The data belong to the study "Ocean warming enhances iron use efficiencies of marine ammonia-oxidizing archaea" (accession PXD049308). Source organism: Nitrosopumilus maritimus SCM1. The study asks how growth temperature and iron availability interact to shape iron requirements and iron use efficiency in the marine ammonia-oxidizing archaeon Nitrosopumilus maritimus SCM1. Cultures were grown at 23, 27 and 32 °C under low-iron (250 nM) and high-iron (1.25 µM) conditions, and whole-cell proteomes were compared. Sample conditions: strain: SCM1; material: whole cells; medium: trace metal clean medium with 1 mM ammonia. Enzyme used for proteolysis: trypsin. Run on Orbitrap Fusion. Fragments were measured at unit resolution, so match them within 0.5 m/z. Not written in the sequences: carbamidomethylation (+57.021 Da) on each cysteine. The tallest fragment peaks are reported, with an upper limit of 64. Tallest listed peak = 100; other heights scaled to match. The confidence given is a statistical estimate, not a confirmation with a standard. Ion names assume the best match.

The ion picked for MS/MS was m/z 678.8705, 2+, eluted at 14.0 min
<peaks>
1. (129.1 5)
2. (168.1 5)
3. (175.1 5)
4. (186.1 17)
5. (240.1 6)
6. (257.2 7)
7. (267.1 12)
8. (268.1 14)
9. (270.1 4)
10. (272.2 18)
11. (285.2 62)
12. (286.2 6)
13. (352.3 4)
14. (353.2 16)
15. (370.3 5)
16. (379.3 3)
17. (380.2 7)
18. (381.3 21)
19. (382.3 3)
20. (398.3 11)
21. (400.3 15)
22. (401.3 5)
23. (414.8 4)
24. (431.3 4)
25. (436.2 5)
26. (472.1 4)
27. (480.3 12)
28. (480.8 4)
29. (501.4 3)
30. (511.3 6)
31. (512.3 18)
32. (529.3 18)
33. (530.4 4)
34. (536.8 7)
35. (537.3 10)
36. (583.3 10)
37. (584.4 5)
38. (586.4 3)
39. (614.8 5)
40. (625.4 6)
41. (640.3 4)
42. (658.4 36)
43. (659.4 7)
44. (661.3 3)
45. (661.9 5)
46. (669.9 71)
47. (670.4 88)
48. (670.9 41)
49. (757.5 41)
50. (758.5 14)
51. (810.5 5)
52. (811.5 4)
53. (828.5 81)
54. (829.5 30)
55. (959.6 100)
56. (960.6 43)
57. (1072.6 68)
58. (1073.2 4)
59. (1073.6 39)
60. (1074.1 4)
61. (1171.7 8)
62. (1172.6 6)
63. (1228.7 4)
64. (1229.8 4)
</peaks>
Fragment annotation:
168.1,b2-H2O
175.1,y1
186.1,b2
257.2,a3
267.1,b3-H2O
268.1,b3-NH3
272.2,y2
285.2,b3
370.3,a4
379.3,y6^2
380.2,b4-H2O
381.3,b4-NH3
398.3,b4
400.3,y3
401.3,y3+i
414.8,y7^2
480.3,y8^2
501.4,a5
512.3,b5-NH3
529.3,y4 or b5
536.8,y9^2
583.3,b6-NH3
584.4,b6-NH3+i
586.4,y10^2
614.8,y11^2
640.3,y5-H2O
658.4,y5
659.4,y5+i
669.9,prec-H2O^2
757.5,y6
758.5,y6+i
828.5,y7
829.5,y7+i
959.6,y8
960.6,y8+i
1072.6,y9
1171.7,y10
1172.6,y10+i
1228.7,y11
Match: QGVIMAVEEKPR
Estimated confidence: almost certain, 99%
Mods: none; Elemental formula: C58H101N17O18S; Calculated mass: 1355.7231 Da; Error: +2.5 ppm; Explained intensity: 74%; Backbone bonds with an ion: 10 of 11; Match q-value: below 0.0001; Species: Nitrosopumilus maritimus; Neutral mass: 1355.726 Da; Stretches of unproven order: none